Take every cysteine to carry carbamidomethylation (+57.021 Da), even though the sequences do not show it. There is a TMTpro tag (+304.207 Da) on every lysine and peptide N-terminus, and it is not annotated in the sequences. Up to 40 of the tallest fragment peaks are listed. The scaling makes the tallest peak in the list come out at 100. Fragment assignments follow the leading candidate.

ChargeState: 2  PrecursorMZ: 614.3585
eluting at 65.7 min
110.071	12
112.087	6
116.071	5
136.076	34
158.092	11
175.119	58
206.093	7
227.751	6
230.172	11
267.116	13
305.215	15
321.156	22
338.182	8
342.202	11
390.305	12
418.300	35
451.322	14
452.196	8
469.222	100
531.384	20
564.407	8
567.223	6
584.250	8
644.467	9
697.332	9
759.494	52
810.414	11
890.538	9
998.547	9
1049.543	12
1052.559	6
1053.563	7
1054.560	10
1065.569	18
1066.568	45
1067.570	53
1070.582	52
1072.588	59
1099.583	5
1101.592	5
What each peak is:
- y1, 175.119
- y2, 338.182
- y3, 469.222
- y4, 584.250
- y5, 697.332
- y6, 810.414
- b1, 418.300
- b2, 531.384
- b3, 644.467
- b4, 759.494
- b5, 890.538
- y1-NH3, 158.092
- y2-NH3, 321.156
- y3-NH3, 452.196
- y4-NH3, 567.223
- a1, 390.305
- internal-LLD, 342.202
- immonium R-NH3, 112.087
- immonium Y, 136.076
- tag ion, 305.215
Putative IDs: {"LLLDMYR": 0.95}
Modified residues: only the fixed ones | Elemental formula: C50[13C]7H95N11[15N]2O14S | Theoretical neutral mass: 1226.7018 Da | Error: +0.6 ppm | Explained intensity: 55% | Order taken from the database: none

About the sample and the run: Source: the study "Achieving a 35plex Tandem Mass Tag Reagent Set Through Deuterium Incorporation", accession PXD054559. The sample derives from Homo sapiens. The sample: material: cells. The protein sample was treated with trypsin for digestion. Precursors were fragmented using HCD.